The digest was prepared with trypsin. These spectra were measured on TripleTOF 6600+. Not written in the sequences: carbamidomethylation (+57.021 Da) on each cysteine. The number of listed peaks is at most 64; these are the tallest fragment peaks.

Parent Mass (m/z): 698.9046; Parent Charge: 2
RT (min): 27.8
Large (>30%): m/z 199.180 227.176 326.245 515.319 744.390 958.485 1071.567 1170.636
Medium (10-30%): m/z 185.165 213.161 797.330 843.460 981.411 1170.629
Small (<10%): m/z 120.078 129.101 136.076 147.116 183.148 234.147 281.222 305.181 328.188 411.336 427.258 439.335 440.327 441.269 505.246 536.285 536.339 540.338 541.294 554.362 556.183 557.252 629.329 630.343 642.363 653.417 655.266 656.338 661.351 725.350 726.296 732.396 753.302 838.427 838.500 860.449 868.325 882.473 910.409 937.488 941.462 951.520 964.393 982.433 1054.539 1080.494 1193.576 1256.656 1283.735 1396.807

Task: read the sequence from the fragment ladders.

The uncharged mass of the precursor at m/z 698.9046 (2+) is 1395.795 Da.

y series read C-terminus first; origin at water plus a proton (19.018):
y1 147.116: +128.098 = K
y2 234.147: +87.031 = S
y3 305.181: +71.034 = A
y5 515.319: +210.138 = possibly L/I + P
y6 630.343: +115.024 = D
y7 744.390: +114.047 = N
y8 843.460: +99.070 = V
y9 958.485: +115.025 = D
y10 1071.567: +113.082 = L/I
y11 1170.636: +99.069 = V
y12 1283.735: +113.099 = L/I
Last y -> MH+ (whole peptide): 113.07 = L/I

Reading the b ions from the N-terminus, with a proton (1.007) as the start:
b2 227.176: +226.169 = a mass that would fit L/I + L/I
b3 326.245: +99.069 = V
b4 439.335: +113.090 = L/I
b5 554.362: +115.027 = D
b6 653.417: +99.055 = V

Reading, N- to C-terminus: LLVLDVND<gap 210.138>ASK (unresolved stretches are given as masses). I and L are not distinguished.

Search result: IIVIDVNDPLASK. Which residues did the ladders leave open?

The gap of 210.138 is PL, calculated 210.137.
Its calculated mass is 1395.797 Da, and the precursor gives 1395.795.

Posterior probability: 0.99
Fragment assignments: y1-H2O 129.101, y1 147.116, int. IV-CO 185.165, a2 199.180, int. IV 213.161, b2 227.176, y2 234.147, y3 305.181, b3 326.245, int. VID 328.188, a4 411.336, int. VIDV 427.258, b4 439.335, int. IVID 441.269, y5 515.319, y10(2+) 536.285, b5-H2O 536.339, b5 554.362, y6 630.343, y12(2+) 642.363, b6 653.417, y7 744.390, y8 843.460, y9-NH3 941.462, y9 958.485, y10-NH3 1054.539, y10 1071.567, y11 1170.636, y12 1283.735, parent 1396.807